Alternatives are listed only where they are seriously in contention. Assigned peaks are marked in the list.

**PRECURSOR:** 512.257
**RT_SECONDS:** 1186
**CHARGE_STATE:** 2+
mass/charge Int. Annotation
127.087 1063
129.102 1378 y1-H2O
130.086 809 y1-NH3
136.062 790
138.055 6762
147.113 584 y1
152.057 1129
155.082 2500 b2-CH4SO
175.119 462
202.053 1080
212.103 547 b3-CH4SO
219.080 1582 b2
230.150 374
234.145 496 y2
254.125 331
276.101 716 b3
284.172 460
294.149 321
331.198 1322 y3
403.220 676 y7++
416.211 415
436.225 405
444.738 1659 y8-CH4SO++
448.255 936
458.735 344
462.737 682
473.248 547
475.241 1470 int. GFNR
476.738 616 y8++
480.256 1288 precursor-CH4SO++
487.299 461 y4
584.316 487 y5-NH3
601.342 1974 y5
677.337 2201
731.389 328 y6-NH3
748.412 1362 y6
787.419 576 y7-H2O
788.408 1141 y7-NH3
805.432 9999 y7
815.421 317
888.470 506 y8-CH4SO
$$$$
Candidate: AM[Oxidation]GFNRPSK
How sure: 0.99
Modifications: oxidation on M2
Calculated monoisotopic mass: 1022.4967 Da
Matched intensity: 64%
Bond coverage: 8 of 8
Precursor neutral mass: 1022.499 Da
Order not fixed by the main ion series: none

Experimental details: Sample: Homo sapiens. Recorded for this sample: clinical group: histologically normal; time: fetal; material: liver; extract: basic reversed-phase peptide fractionation; method: basic reversed-phase fractionation, LTQ Orbitrap Elite; fraction: 18. Which fragmentation method? HCD.